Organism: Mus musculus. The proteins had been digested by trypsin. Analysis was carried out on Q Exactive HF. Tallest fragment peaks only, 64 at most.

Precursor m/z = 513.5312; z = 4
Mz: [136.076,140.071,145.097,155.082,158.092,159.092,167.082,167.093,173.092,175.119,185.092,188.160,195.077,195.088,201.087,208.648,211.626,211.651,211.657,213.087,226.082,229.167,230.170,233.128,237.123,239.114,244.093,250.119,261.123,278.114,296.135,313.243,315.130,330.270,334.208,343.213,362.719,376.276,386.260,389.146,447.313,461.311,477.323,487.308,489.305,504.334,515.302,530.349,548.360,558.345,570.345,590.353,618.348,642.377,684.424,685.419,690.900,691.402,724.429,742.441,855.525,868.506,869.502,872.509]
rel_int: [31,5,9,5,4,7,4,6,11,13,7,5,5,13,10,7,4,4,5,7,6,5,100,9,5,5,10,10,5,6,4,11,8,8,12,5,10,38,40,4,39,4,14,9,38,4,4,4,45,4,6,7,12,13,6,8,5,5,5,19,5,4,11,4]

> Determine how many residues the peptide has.
14 residues.

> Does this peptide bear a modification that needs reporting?
Yes, it is modified: a TMT 6/10/11-plex tag on K2 and a TMT 6/10/11-plex tag on K14.

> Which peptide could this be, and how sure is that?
{"MK(+229.16)ETAENYLGHTAK(+229.16)": "99%"}

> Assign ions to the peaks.
230.17 → intact tag
548.36 → y3
447.31 → y2
376.28 → y1
489.31 → b2
136.08 → immonium Y
742.44 → y5
334.21 → y4-H2O²⁺
618.35 → b3
362.72 → y5-H2O²⁺
685.42 → y4
315.13 → internal-AEN
590.35 → a3
855.53 → y6
343.21 → y4²⁺
724.43 → y5-H2O
461.31 → a2
296.14 → internal-GHT
530.35 → y3-H2O

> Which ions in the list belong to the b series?
b2 and b3.